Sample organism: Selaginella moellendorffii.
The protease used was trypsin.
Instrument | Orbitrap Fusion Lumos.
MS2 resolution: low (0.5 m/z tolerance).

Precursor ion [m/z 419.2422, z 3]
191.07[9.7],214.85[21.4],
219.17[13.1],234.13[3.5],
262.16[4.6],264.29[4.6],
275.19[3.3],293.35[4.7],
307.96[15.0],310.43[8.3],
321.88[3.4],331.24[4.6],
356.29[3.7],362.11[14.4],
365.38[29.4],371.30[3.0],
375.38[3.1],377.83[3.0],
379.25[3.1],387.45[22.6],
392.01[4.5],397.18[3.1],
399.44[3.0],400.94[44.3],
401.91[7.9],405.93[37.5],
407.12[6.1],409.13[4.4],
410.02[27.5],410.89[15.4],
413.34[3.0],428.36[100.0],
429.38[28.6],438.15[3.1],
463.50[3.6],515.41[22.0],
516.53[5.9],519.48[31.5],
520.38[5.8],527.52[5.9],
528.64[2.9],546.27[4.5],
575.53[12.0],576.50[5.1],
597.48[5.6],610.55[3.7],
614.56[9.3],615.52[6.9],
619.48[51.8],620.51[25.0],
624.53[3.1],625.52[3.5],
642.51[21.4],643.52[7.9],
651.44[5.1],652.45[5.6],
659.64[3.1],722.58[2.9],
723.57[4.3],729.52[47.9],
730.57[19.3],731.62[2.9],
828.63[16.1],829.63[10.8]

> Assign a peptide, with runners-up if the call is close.
RTGSIVDVPVGR (confidence 98%)

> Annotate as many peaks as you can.
428.36 y4, 729.52 b7, 405.93 b8-H2O^2, 365.38 b7^2, 429.38 y4 iso1, 515.41 b5, 642.51 y6, 214.85 y4^2, 730.57 b7 iso1, 828.63 b8, 307.96 b6^2, 829.63 b8 iso1, 614.56 b6, 643.52 y6 iso1, 516.53 b5 iso1, 527.52 y5, 331.24 y3, 723.57 y7-H2O, 321.88 y6^2, 371.30 y7^2